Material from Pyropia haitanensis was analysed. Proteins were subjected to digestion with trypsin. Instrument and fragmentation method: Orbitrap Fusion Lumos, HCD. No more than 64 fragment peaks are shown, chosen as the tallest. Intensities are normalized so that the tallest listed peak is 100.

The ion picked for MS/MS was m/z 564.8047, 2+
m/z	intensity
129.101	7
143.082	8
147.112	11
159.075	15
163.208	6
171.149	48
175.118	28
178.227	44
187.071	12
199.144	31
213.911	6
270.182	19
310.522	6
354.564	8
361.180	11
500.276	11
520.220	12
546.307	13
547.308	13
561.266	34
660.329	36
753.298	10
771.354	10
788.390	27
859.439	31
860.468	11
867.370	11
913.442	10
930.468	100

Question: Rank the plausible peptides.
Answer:
- VVAAQVAEADR (prob. 99%)

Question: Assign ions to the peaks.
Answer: 930.468 is y(9) | 171.149 is a(2) | 660.329 is y(6) | 561.266 is y(5) | 199.144 is b(2) | 859.439 is y(8) | 175.118 is y(1) | 788.390 is y(7) | 270.182 is b(3) | 159.075 is int(AD-CO) | 187.071 is int(AD) | 361.180 is y(3) | 771.354 is y(7)-NH3 | 913.442 is y(9)-NH3 | 143.082 is int(AA)

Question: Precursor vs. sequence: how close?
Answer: Since the calculated m/z is 564.8040, the error works out to +1.2 ppm.

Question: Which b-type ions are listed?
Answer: b2 and b3.

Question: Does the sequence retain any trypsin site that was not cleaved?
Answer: No missed cleavages.